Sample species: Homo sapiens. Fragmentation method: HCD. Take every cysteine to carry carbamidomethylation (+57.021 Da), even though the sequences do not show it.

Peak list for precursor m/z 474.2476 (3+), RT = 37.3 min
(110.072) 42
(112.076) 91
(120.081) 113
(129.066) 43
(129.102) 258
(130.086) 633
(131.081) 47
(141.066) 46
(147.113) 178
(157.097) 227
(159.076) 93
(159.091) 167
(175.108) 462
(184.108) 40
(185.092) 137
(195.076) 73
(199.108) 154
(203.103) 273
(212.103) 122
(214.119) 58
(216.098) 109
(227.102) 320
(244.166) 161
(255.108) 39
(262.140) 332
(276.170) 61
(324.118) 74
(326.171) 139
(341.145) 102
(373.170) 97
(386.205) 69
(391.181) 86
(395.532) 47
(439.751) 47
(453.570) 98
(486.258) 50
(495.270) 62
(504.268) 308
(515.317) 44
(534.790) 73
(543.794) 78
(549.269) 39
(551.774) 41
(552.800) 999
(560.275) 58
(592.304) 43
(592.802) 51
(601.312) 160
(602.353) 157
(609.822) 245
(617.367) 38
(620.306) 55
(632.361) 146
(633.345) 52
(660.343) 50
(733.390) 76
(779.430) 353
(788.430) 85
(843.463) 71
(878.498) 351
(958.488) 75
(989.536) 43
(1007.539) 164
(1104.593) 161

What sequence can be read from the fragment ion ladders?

The neutral mass is 1419.721 Da for the 3+ precursor at m/z 474.2476.

Reading the y ions from the C-terminus, with water plus a proton (19.018) as the start:
y1 147.113: +128.095 = K
y2 262.140: +115.027 = D
y3 391.181: +129.041 = E
y4 504.268: +113.087 = L/I
y5 632.361: +128.093 = K
y6 779.430: +147.069 = F
y7 878.498: +99.068 = V
y8 1007.539: +129.041 = E
y9 1104.593: +97.054 = P
From the end of the y ladder to the whole peptide (MH+): 316.14 = a gap consistent with C(+57.02) + R

Result: [316.14 Da]PEVFKLEDK, incomplete where a mass is shown. Read L as L or I.

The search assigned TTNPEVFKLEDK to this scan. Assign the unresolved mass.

- TTN: calculated 316.138, observed 316.14
Whole peptide: calculated 1419.725 Da, measured 1419.721.

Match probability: 99%
Identified fragments: y9++ (552.80) | y1-NH3 (130.09) | a2 (175.11) | y6 (779.43) | y7 (878.50) | y2 (262.14) | internal PE (227.10) | y4 (504.27) | b2 (203.10) | y1-H2O (129.10) | y10++ (609.82) | y1 (147.11) | y8 (1007.54) | y9 (1104.59) | y10-NH3++ (601.31) | internal PE-CO (199.11) | y5 (632.36) | internal PEV (326.17) | b2-H2O (185.09) | internal NP (212.10) | imm(F) (120.08) | internal TN (216.10) | internal NPE (341.15) | y3-H2O (373.17) | y3 (391.18) | y9-H2O++ (543.79) | y8-H2O++ (495.27) | internal FK (276.17) | y11++ (660.34) | y4-H2O (486.26) | y7++ (439.75) | y8-H2O (989.54) | internal NP-CO (184.11)